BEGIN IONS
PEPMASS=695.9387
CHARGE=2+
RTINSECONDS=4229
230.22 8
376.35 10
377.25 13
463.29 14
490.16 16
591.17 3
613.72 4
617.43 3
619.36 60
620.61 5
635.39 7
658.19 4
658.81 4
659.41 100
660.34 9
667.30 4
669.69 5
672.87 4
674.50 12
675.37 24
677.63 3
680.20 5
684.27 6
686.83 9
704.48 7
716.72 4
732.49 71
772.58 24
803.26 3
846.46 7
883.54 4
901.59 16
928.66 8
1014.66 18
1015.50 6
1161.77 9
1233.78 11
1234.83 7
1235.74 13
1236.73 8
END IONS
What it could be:
- [+229.1629]-FLEIPVSK[+229.1629] - confident, 99%
Calculated mass: 1389.8637 Da
Bond coverage: 6 of 7
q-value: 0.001
From protein: Origin recognition complex subunit 1 (Orc1, Q9Z1N2)
Protein positions: 91-98
Organism: Mus musculus
Order not shown by the fragments: P5-V6
Assignments: y1 (376.35); y2 (463.29); y4 (659.41); y5 (772.58); y6 (901.59); y7 (1014.66); b1 (377.25); b2 (490.16); b3 (619.36); b4 (732.49); b6 (928.66); y6-H2O (883.54); a4 (704.48); prec-H2O++ (686.83); y4 isotope (660.34)

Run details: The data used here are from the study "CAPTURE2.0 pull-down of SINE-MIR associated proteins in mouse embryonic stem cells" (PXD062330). This one is from Mus musculus. Sample conditions: strain: embryonic stem cells; material: cells; extract: CAPTURE2.0 biotin pull-down (biotinylated dCas9 with MIR-targeting sgRNAs). Proteins were digested with trypsin. Spectra from Orbitrap Eclipse, fragmentation method CID. The fragment scans are low resolution (about ±0.5 m/z).